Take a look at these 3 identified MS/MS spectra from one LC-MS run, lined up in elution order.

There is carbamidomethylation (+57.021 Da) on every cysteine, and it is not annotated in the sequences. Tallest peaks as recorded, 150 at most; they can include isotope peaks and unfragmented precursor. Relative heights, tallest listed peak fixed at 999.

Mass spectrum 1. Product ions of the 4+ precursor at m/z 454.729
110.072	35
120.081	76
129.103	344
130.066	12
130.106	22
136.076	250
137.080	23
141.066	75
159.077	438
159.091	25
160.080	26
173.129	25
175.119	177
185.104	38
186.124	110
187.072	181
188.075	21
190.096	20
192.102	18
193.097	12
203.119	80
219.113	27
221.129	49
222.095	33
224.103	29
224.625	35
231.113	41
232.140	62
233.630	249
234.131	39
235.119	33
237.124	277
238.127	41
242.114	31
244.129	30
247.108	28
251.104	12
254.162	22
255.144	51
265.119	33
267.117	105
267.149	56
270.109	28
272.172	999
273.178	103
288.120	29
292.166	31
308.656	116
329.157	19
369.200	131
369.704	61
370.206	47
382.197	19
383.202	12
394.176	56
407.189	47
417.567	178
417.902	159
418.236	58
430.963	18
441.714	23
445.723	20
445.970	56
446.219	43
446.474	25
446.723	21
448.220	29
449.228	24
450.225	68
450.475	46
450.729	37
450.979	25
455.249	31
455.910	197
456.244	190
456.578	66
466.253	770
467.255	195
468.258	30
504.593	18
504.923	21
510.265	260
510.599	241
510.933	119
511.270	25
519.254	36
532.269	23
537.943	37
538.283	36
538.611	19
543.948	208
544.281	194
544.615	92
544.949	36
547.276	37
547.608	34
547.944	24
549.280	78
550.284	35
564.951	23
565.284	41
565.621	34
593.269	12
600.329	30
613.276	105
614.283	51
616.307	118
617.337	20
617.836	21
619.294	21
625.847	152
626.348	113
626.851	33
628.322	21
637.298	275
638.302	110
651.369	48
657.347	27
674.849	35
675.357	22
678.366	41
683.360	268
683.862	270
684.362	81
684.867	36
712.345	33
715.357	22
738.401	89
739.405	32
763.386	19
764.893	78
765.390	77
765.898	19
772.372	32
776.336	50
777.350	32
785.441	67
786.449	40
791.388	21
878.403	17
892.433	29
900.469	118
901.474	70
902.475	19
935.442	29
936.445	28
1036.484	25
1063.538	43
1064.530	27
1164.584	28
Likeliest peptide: DATYDGRWLSGKPHGR
Probability: 0.99
Modified residues: none; Matched intensity: 54%; Protein: Alsin (ALS2, Q96Q42); Stretches of unproven order: D1-A2, G6-L9, G11-K12
Labelled peaks:
175.119 y1
232.140 y2
369.200 y3
185.104 y3^2
466.253 y4
233.630 y4^2
651.369 y6
738.401 y7
625.847 y11^2
417.567 y11^3
683.360 y12^2
764.893 y13^2
510.265 y13^3
543.948 y14^3
187.072 b2
288.120 b3
617.337 y11-NH3^2
674.849 y12-NH3^2
270.109 b3-H2O
159.077 a2
450.225 precursor-H2O^4
450.475 precursor-NH3^4
186.124 internal GK
235.119 internal PH
237.124 internal TY-CO
247.108 internal TY-H2O
265.119 internal TY
329.157 internal DGR
110.072 imm H
136.076 imm Y
159.091 imm W
137.080 imm Y 13C
160.080 a2 13C
188.075 b2 13C
234.131 y4^2 13C
238.127 internal TY-CO 13C
370.206 y3 13C
417.902 y11^3 13C
418.236 y11^3 13C2
450.729 precursor-NH3^4 13C
450.979 precursor-NH3^4 13C2
467.255 y4 13C
468.258 y4 13C2
510.599 y13^3 13C
510.933 y13^3 13C2
511.270 y13^3 13C3
544.281 y14^3 13C
544.615 y14^3 13C2
544.949 y14^3 13C3
617.836 y11-NH3^2 13C
626.348 y11^2 13C
626.851 y11^2 13C2
683.862 y12^2 13C
684.362 y12^2 13C2
684.867 y12^2 13C3
739.405 y7 13C
765.390 y13^2 13C
765.898 y13^2 13C2

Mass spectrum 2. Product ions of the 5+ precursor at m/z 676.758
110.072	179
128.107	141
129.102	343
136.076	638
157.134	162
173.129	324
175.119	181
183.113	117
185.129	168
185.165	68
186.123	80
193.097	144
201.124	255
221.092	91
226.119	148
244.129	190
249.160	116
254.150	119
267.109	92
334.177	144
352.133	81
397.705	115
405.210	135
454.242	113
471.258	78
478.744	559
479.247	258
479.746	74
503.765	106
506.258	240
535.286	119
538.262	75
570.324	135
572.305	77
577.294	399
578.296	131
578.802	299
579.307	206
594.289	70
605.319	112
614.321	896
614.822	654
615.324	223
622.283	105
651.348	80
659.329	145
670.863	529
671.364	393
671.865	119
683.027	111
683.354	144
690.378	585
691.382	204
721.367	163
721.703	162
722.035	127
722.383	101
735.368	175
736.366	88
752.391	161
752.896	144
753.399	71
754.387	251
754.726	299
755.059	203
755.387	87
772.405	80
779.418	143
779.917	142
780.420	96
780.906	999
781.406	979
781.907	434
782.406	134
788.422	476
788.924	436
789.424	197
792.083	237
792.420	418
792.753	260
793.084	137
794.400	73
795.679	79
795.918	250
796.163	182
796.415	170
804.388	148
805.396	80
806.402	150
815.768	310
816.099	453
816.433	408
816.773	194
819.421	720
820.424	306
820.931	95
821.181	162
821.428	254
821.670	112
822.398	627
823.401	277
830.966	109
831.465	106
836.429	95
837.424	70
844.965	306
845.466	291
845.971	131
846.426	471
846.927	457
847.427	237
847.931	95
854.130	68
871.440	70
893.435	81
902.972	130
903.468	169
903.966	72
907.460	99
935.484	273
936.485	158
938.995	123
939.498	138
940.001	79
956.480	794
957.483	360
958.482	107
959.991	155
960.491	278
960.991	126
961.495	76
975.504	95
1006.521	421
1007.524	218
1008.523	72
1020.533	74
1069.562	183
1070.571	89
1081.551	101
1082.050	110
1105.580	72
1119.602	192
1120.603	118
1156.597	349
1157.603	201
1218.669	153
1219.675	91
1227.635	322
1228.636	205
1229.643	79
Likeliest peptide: VTAGKDSYLALVDKNIMGYIASLHELATTER
Probability: 0.99
Modified residues: none; Matched intensity: 87%; Protein: Alsin (ALS2, Q96Q42); Stretches of unproven order: V1-T2, A3-D6, S7-Y8, T29-E30
Labelled peaks:
175.119 y1
405.210 y3
506.258 y4
577.294 y5
690.378 y6
819.421 y7
956.480 y8
478.744 y8^2
1069.562 y9
535.286 y9^2
1156.597 y10
578.802 y10^2
1227.635 y11
614.321 y11^2
670.863 y12^2
752.391 y13^2
780.906 y14^2
846.426 y15^2
902.972 y16^2
959.991 y17^2
683.027 y18^3
1081.551 y19^2
721.367 y19^3
754.387 y20^3
792.083 y21^3
815.768 y22^3
201.124 b2
572.305 b6
822.398 b8
935.484 b9
1006.521 b10
503.765 b10^2
1119.602 b11
1218.669 b12
788.422 b15^2
844.965 b16^2
938.995 b18^2
1020.533 b19^2
605.319 y11-H2O^2
183.113 b2-H2O
254.150 b3-H2O
804.388 b8-H2O
779.418 b15-H2O^2
173.129 a2
794.400 a8
157.134 internal LA-CO
185.129 internal LA
186.123 internal GK
193.097 internal GY-CO
221.092 internal GY
244.129 internal KD
267.109 internal HE
334.177 internal GYI
352.133 internal MGY
471.258 internal DKNI
110.072 imm H
136.076 imm Y
479.247 y8^2 13C
479.746 y8^2 13C2
578.296 y5 13C
579.307 y10^2 13C
614.822 y11^2 13C
615.324 y11^2 13C2
671.364 y12^2 13C
671.865 y12^2 13C2
691.382 y6 13C
721.703 y19^3 13C
722.035 y19^3 13C2
752.896 y13^2 13C
753.399 y13^2 13C2
754.726 y20^3 13C
755.059 y20^3 13C2
755.387 y20^3 13C3
779.917 b15-H2O^2 13C
780.420 b15-H2O^2 13C2
781.406 y14^2 13C
781.907 y14^2 13C2
782.406 y14^2 13C3
788.924 b15^2 13C
789.424 b15^2 13C2
792.420 y21^3 13C
792.753 y21^3 13C2
793.084 y21^3 13C3
805.396 b8-H2O 13C
816.099 y22^3 13C
816.433 y22^3 13C2
816.773 y22^3 13C3
820.424 y7 13C
821.428 y7 13C2
823.401 b8 13C
845.466 b16^2 13C
845.971 b16^2 13C2
846.927 y15^2 13C
847.427 y15^2 13C2
847.931 y15^2 13C3
903.468 y16^2 13C
903.966 y16^2 13C2
936.485 b9 13C
939.498 b18^2 13C
940.001 b18^2 13C2
957.483 y8 13C
958.482 y8 13C2
960.491 y17^2 13C
960.991 y17^2 13C2
961.495 y17^2 13C3
1007.524 b10 13C
1008.523 b10 13C2
1070.571 y9 13C
1082.050 y19^2 13C
1120.603 b11 13C
1157.603 y10 13C
1219.675 b12 13C
1228.636 y11 13C
1229.643 y11 13C2

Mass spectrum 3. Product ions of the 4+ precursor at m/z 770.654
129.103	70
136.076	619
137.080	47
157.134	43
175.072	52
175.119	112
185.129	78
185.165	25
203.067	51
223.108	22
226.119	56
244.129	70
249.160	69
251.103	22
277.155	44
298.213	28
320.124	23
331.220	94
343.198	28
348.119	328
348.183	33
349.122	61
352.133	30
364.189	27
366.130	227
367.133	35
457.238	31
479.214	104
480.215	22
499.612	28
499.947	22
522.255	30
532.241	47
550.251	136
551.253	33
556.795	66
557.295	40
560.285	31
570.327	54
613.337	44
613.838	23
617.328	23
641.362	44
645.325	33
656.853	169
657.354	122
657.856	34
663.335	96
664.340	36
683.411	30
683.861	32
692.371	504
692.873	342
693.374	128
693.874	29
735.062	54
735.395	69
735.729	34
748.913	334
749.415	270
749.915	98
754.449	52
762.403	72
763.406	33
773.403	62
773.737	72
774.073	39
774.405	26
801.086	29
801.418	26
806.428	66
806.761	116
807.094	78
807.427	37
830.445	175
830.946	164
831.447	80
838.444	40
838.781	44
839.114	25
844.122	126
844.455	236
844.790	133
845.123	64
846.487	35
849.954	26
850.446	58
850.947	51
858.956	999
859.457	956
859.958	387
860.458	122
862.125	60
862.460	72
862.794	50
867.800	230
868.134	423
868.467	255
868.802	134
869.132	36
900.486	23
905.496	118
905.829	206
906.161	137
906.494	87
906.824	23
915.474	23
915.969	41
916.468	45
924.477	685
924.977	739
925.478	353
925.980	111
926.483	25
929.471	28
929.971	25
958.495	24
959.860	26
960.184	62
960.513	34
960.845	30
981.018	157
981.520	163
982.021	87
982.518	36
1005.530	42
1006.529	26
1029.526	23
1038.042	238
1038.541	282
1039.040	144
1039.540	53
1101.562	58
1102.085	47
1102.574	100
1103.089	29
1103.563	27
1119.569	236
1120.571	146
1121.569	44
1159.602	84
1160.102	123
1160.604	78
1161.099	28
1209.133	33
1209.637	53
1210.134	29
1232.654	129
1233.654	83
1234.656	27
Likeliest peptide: DSYLALVDKNIMGYIASLHELATTERR
Probability: 0.99
Modified residues: none; Matched intensity: 93%; Protein: Alsin (ALS2, Q96Q42); Stretches of unproven order: D1-S2, H19-E20, L21-E25
Labelled peaks:
175.119 y1
331.220 y2
846.487 y7
556.795 y9^2
613.337 y10^2
656.853 y11^2
692.371 y12^2
748.913 y13^2
499.612 y13^3
830.445 y14^2
858.956 y15^2
924.477 y16^2
981.018 y17^2
1038.042 y18^2
1102.085 y19^2
735.062 y19^3
1159.602 y20^2
773.403 y20^3
1209.133 y21^2
806.428 y21^3
844.122 y22^3
867.800 y23^3
905.496 y24^3
203.067 b2
366.130 b3
479.214 b4
550.251 b5
663.335 b6
762.403 b7
1005.530 b9
1119.569 b10
560.285 b10^2
1232.654 b11
958.495 y8-NH3
683.861 y12-NH3^2
849.954 y15-H2O^2
850.446 y15-NH3^2
915.474 y16-H2O^2
915.969 y16-NH3^2
1029.526 y18-NH3^2
348.119 b3-H2O
532.241 b5-H2O
645.325 b6-H2O
1101.562 b10-H2O
175.072 a2
522.255 a5
157.134 internal LA-CO
185.129 internal LA
223.108 internal SY-CO
244.129 internal DK
249.160 internal YL-CO
251.103 internal SY
277.155 internal YL
298.213 internal LAL
343.198 internal VDK
352.133 internal MGY
364.189 internal SYL
457.238 internal VDKN
136.076 imm Y
137.080 imm Y 13C
349.122 b3-H2O 13C
367.133 b3 13C
480.215 b4 13C
499.947 y13^3 13C
551.253 b5 13C
557.295 y9^2 13C
613.838 y10^2 13C
657.354 y11^2 13C
657.856 y11^2 13C2
664.340 b6 13C
692.873 y12^2 13C
693.374 y12^2 13C2
693.874 y12^2 13C3
735.395 y19^3 13C
735.729 y19^3 13C2
749.415 y13^2 13C
749.915 y13^2 13C2
763.406 b7 13C
773.737 y20^3 13C
774.073 y20^3 13C2
774.405 y20^3 13C3
806.761 y21^3 13C
807.094 y21^3 13C2
807.427 y21^3 13C3
830.946 y14^2 13C
831.447 y14^2 13C2
844.455 y22^3 13C
844.790 y22^3 13C2
845.123 y22^3 13C3
850.947 y15-NH3^2 13C
859.457 y15^2 13C
859.958 y15^2 13C2
860.458 y15^2 13C3
868.134 y23^3 13C
868.467 y23^3 13C2
868.802 y23^3 13C3
905.829 y24^3 13C
906.161 y24^3 13C2
906.494 y24^3 13C3
916.468 y16-NH3^2 13C
924.977 y16^2 13C
925.478 y16^2 13C2
925.980 y16^2 13C3
981.520 y17^2 13C
982.021 y17^2 13C2
982.518 y17^2 13C3
1006.529 b9 13C
1038.541 y18^2 13C
1039.040 y18^2 13C2
1039.540 y18^2 13C3
1120.571 b10 13C
1121.569 b10 13C2
1160.102 y20^2 13C
1160.604 y20^2 13C2
1161.099 y20^2 13C3
1209.637 y21^2 13C
1210.134 y21^2 13C2
1233.654 b11 13C
1234.656 b11 13C2

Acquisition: The biological source of the sample is Homo sapiens. The proteins underwent trypsin digestion. Precursor fragmentation: HCD.